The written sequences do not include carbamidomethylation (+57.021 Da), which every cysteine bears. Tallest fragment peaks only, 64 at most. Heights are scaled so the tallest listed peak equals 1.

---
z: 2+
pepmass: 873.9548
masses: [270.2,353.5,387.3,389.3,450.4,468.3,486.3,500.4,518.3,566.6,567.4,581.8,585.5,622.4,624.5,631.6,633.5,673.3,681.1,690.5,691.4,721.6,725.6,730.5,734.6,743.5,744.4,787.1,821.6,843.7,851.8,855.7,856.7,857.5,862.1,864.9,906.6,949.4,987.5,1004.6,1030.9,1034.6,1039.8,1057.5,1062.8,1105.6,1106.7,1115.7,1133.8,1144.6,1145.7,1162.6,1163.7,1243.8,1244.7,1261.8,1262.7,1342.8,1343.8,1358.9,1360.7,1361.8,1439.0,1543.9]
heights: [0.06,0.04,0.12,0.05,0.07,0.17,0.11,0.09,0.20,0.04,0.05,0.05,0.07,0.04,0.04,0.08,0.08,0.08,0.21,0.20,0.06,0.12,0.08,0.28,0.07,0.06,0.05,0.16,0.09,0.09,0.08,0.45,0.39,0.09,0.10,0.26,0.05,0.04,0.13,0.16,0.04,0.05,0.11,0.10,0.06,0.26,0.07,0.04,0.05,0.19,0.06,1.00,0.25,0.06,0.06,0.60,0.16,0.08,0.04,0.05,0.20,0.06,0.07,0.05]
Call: SSIVVVGTQWGDEGKGK (very high)
Modified residues: none; Elemental formula: C76H123N21O26; Backbone bonds with an ion: 12 of 16; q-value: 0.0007; Source protein: Adenylosuccinate synthetase (purA, P65884); Residues: 2-18; Measured neutral mass: 1745.895 Da
Fragment ions: y11 = 1162.6, y12 = 1261.8, y14^2+ = 730.5, y10 = 1105.6, parent-18^2+ = 864.9, y11 isotope = 1163.7, y13^2+ = 681.1, y7 = 690.5, y5 = 518.3, y13 = 1360.7, y11-18 = 1144.6, b5-18 = 468.3, y15^2+ = 787.1, y12 isotope = 1262.7, y9 = 1004.6, y9-17 = 987.5, y14-18^2+ = 721.6, b4 = 387.3, b5 = 486.3, b10 = 1057.5, y16-18^2+ = 821.6, y5-18 = 500.4, y12^2+ = 631.6, b8-18 = 725.6, y7-17 = 673.3, y13-18 = 1342.8, y6 = 633.5, b6 = 585.5, y10 isotope = 1106.7, y12-17 = 1244.7, y7 isotope = 691.4, b8 = 743.5, y13 isotope = 1361.8, b3-18 = 270.2, y12-18 = 1243.8, y11^2+ = 581.8, y4 = 389.3, b15 = 1543.9, b6-18 = 567.4, b13 = 1358.9, b7-18 = 624.5, y12-18^2+ = 622.4

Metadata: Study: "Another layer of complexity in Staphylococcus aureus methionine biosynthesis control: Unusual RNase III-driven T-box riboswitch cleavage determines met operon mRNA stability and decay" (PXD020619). Taxonomy: Staphylococcus aureus subsp. aureus str. Newman. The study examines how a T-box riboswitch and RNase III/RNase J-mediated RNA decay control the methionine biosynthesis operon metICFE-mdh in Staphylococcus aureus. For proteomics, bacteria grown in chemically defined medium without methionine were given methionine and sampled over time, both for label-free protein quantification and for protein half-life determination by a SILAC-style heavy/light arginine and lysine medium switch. Recorded for this sample: strain: Newman; material: cells; medium: chemically defined medium without methionine; treatment: methionine addition after methionine deprivation; dose: 10 mM methionine. The sample was digested using trypsin. Fragments were measured at unit resolution, so match them within 0.5 m/z.